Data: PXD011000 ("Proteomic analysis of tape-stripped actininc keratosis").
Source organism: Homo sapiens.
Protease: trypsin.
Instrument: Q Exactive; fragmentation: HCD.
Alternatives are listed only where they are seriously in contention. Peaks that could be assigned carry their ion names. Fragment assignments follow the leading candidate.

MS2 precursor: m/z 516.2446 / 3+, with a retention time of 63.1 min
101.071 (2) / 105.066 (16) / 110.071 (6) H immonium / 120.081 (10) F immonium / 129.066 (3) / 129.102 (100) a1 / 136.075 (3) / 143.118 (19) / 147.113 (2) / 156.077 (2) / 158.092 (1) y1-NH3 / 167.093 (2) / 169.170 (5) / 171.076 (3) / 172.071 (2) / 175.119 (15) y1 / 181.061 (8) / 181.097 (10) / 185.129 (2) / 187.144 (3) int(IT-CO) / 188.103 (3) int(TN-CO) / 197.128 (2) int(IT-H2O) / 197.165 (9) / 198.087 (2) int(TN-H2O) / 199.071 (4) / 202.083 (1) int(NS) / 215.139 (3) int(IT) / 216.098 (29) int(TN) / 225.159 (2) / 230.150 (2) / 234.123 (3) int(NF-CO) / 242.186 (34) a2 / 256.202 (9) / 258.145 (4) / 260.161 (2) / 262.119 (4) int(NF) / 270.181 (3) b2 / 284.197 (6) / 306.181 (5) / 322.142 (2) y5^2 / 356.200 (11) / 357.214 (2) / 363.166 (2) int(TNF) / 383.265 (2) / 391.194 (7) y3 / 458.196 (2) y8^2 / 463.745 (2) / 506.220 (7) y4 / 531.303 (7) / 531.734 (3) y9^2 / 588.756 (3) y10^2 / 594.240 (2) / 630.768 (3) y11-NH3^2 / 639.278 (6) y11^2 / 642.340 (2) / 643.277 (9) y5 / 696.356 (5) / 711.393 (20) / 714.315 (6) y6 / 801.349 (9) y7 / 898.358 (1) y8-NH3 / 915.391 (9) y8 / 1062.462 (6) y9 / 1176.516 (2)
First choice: (cam)-VITNFNSAHDTDR [0.70]
Measured neutral mass: 1545.712 Da